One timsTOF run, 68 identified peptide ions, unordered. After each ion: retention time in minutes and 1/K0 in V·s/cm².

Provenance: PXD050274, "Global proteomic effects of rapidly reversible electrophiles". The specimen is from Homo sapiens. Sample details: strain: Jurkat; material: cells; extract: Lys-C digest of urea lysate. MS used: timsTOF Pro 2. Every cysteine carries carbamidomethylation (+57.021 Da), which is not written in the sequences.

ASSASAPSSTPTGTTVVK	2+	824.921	20.4	1.039
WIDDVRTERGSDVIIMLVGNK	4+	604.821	40.1	0.838
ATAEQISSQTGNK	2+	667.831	15.9	0.887
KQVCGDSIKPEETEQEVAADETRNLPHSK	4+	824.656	24.9	1.012
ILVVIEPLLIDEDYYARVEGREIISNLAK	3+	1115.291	51.3	1.197
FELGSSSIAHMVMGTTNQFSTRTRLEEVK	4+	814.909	39.4	1.033
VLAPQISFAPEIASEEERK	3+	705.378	36.4	0.961
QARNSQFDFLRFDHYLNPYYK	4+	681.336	39.0	0.910
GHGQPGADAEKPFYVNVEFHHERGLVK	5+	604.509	26.6	0.868
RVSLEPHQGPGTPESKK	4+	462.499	15.5	0.756
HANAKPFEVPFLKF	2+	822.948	39.4	1.056
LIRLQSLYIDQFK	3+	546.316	38.3	0.802
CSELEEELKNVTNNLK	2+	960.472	38.5	1.190
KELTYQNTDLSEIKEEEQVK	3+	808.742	26.9	1.025
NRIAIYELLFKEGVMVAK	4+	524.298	42.4	0.769
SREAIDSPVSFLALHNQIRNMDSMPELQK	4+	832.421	38.7	0.975
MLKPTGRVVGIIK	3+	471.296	25.3	0.819
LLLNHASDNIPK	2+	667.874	25.6	0.977
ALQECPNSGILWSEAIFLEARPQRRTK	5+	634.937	39.6	0.867
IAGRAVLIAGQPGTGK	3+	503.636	23.8	0.814
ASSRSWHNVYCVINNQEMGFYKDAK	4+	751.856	32.4	0.971
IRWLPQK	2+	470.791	25.3	0.820
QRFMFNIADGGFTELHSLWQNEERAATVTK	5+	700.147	44.2	0.944
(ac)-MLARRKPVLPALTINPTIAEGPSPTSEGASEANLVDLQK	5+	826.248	40.8	1.074
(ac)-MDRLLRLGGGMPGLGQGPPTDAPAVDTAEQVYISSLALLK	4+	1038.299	56.6	1.086
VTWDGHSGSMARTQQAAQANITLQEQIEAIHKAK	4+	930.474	30.8	1.118
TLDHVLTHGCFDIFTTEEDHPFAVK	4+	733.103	38.2	0.989
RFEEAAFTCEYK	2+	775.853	26.5	1.018
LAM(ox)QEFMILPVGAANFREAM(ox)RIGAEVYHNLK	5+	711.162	46.0	0.921
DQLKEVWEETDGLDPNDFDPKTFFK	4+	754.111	44.8	0.938
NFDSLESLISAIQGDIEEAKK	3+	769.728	54.7	0.963
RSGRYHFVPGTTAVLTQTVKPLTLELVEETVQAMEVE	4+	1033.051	50.9	0.959
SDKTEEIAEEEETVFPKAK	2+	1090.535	28.7	1.254
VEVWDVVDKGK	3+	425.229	30.5	0.708
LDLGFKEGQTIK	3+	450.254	29.2	0.778
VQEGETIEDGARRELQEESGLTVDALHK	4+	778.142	34.0	0.990
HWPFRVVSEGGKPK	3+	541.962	23.5	0.829
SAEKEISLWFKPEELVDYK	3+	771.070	40.5	0.935
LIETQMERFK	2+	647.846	25.9	0.969
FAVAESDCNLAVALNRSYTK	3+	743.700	34.0	0.995
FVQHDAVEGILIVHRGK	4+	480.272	27.5	0.726
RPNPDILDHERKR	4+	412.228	26.3	0.718
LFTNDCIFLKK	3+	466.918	32.6	0.727
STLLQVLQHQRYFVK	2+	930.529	36.7	1.153
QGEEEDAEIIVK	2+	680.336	26.4	0.964
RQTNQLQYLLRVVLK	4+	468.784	41.5	0.743
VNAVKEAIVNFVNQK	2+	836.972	35.7	1.096
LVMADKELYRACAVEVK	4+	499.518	28.2	0.829
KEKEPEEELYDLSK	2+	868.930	26.2	1.052
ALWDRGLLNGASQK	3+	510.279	32.1	0.759
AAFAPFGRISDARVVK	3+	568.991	30.5	0.848
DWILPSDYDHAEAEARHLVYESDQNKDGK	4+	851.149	37.2	1.034
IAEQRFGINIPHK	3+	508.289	26.6	0.790
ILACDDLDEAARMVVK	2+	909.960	36.7	1.110
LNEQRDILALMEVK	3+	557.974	38.7	0.813
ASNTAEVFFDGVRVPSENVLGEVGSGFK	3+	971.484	44.5	1.024
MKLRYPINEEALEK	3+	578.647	27.7	0.847
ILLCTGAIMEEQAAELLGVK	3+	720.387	51.1	0.944
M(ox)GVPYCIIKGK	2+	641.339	26.2	0.946
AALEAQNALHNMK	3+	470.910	23.8	0.782
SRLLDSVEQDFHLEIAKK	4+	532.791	37.0	0.776
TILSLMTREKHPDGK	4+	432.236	25.3	0.736
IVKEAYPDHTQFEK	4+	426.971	20.5	0.771
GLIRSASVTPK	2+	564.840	20.2	0.917
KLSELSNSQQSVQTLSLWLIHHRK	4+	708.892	35.2	0.934
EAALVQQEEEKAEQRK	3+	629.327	20.9	0.861
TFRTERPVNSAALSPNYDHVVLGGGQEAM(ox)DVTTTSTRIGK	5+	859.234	29.9	1.080
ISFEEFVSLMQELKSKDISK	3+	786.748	47.3	1.005